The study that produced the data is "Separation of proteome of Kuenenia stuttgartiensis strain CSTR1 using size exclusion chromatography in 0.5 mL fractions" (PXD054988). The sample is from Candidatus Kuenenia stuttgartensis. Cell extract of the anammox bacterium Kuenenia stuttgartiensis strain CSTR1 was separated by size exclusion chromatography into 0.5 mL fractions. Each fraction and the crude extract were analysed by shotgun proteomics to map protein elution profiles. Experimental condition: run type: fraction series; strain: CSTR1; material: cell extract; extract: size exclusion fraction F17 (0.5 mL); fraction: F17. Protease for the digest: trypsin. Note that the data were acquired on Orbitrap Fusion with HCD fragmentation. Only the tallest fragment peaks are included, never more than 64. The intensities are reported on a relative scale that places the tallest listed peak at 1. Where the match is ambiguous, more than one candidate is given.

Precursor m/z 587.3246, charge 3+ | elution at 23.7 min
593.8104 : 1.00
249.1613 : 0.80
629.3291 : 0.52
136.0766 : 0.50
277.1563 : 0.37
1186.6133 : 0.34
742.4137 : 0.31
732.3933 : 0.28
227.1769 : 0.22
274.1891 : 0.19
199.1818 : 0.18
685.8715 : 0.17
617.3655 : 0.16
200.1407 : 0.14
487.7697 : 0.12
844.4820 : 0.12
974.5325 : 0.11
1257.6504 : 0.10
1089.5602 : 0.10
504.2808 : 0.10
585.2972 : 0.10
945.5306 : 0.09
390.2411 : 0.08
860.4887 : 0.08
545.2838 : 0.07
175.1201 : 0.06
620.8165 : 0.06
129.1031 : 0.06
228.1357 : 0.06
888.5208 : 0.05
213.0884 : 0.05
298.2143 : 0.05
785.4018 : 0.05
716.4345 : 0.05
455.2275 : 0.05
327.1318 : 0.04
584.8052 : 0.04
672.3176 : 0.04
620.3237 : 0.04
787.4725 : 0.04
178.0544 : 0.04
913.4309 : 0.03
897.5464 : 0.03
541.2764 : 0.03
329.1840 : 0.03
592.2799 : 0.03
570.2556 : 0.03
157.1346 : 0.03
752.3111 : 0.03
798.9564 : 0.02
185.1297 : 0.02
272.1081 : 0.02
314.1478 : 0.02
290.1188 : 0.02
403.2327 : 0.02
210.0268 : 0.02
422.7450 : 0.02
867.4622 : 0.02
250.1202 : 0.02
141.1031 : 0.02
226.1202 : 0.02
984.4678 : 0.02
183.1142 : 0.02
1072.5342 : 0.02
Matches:
1) YIILAPDNKDITEVR, very strong
Modified residues: none
Explained intensity: 85%
Bond coverage: 14 of 14
Source protein: Sulfatase-modifying factor enzyme-like domain-containing protein (KsCSTR_29550, A0A6G7GSK6)
Protein positions: 188-202
Organism: Kuenenia stuttgartiensis
Neutral mass: 1758.952 Da
Residues the ladder does not order: none
Matched peaks: 175.1201: y1+; 274.1891: y2+; 403.2327: y3+; 504.2808: y4+; 617.3655: y5+; 732.3933: y6+; 860.4887: y7+; 974.5325: y8+; 487.7697: y8++; 1089.5602: y9+; 545.2838: y9++; 1186.6133: y10+; 593.8104: y10++; 1257.6504: y11+; 629.3291: y11++; 685.8715: y12++; 742.4137: y13++; 798.9564: y14++; 277.1563: b2+; 390.2411: b3+; 1072.5342: y9-NH3+; 584.8052: y10-H2O++; 585.2972: y10-NH3++; 620.3237: y11-H2O++; 620.8165: y11-NH3++; 249.1613: a2+; 157.1346: int(LA-CO); 185.1297: int(LA); 199.1818: int(II-CO); 213.0884: int(PD); 227.1769: int(II); 298.2143: int(ILA); 327.1318: int(PDN); 455.2275: int(PDNK); 570.2556: int(PDNKD); 136.0766: immonium Y